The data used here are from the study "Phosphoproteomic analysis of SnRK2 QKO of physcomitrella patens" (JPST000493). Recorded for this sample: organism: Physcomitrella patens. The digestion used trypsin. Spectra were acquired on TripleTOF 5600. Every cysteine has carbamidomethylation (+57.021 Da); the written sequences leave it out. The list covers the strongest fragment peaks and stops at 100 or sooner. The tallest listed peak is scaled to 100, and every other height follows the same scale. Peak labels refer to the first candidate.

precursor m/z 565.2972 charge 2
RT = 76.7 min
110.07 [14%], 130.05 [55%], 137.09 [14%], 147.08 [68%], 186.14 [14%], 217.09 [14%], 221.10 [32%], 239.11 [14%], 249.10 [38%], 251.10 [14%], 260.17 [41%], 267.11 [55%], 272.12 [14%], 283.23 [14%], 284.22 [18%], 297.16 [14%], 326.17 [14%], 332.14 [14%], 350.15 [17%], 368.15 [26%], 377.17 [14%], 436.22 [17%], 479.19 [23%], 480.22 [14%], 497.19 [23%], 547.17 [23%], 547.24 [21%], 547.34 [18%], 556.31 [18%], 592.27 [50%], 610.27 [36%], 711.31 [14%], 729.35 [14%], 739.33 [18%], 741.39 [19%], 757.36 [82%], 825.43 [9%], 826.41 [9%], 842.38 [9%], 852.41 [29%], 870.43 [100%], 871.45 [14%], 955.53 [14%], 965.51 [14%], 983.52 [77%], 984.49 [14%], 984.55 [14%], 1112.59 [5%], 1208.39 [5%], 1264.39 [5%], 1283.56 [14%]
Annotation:
110.07: imm. H
147.08: y1
239.11: a2
249.10: b2-18
350.15: b3-18
368.15: b3
479.19: b4-18
497.19: b4
592.27: b5-18
610.27: b5
729.35: a6
739.33: b6-18
757.36: b6
852.41: b7-18
870.43: b7
965.51: b8-18
983.52: b8
Likeliest peptide: EHTELFLLQ
Probability: 99%
PTMs: none
Formula: C52H80N12O16
Calculated monoisotopic mass: 1128.5815 Da
Precursor error: -1.5 ppm
Backbone bonds with an ion: 6 of 8
Neutral mass: 1128.580 Da
Order taken from the database: E1-T3